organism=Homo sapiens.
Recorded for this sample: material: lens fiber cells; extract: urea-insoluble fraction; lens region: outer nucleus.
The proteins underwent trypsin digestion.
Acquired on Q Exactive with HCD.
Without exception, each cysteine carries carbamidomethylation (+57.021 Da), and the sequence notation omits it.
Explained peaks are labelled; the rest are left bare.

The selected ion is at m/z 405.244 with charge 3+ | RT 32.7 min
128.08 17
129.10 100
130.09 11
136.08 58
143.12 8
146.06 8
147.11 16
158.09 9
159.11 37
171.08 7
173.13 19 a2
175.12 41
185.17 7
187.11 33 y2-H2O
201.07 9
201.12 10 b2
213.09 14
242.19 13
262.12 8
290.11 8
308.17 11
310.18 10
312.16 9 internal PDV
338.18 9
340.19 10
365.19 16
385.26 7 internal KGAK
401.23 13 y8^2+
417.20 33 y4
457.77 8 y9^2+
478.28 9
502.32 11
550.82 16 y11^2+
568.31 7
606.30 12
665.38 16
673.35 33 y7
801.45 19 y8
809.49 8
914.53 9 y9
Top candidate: LSVLKGAKPDVS
Probability: 99%
Molecular formula: C54H96N14O17; Intensity explained: 30%; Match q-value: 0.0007; Order taken from the database: G6-K8, P9-S12